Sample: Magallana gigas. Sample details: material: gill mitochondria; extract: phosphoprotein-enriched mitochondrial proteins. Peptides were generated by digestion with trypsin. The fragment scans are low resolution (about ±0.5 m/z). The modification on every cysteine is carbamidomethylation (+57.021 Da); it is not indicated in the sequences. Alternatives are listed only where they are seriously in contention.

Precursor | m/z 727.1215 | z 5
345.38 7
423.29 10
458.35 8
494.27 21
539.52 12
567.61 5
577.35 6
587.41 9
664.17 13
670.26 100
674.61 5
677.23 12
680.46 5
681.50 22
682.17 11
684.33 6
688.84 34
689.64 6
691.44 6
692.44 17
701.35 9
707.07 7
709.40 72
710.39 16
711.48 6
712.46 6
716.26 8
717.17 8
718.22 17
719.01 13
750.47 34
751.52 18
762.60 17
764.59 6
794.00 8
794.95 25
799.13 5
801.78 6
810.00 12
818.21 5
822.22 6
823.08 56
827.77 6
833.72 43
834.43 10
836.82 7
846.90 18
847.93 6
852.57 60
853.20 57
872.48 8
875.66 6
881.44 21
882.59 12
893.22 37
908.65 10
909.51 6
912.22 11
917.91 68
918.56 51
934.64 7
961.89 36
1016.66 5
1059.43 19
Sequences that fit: {"YREDEDEKANMFNMTHEDNGAGPVMYEIPTK": "high"}
Modifications: none | Theoretical neutral mass: 3630.5701 Da | Precursor mass error: +0.3 ppm | Bonds covered: 12 of 30 | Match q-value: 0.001 | Measured neutral mass: 3630.571 Da | Order not fixed by the main ion series: Y1-N10, F12-N13, M14-D18, N19-G20, P23-V24, P29-K31
Assigned peaks:
345.38 7 y(3)
423.29 10 ?
458.35 8 y(4)
494.27 21 ?
539.52 12 y(9)++
567.61 5 ?
577.35 6 ?
587.41 9 y(5)
664.17 13 y(18)+++
670.26 100 ?
674.61 5 ?
677.23 12 ?
680.46 5 ?
681.50 22 ?
682.17 11 ?
684.33 6 ?
688.84 34 y(13)++
689.64 6 ?
691.44 6 b(11)++
692.44 17 ?
701.35 9 ?
707.07 7 ?
709.40 72 ?
710.39 16 ?
711.48 6 ?
712.46 6 ?
716.26 8 ?
717.17 8 ?
718.22 17 ?
719.01 13 ?
750.47 34 y(6)
751.52 18 y(6) isotope
762.60 17 ?
764.59 6 ?
794.00 8 ?
794.95 25 y(21)+++
799.13 5 ?
801.78 6 ?
810.00 12 b(20)+++
818.21 5 ?
822.22 6 ?
823.08 56 ?
827.77 6 ?
833.72 43 b(21)+++
834.43 10 ?
836.82 7 ?
846.90 18 ?
847.93 6 ?
852.57 60 b(22)+++
853.20 57 ?
872.48 8 ?
875.66 6 ?
881.44 21 y(7)
882.59 12 y(7) isotope
893.22 37 ?
908.65 10 ?
909.51 6 ?
912.22 11 ?
917.91 68 b(24)+++
918.56 51 ?
934.64 7 ?
961.89 36 ?
1016.66 5 ?
1059.43 19 ?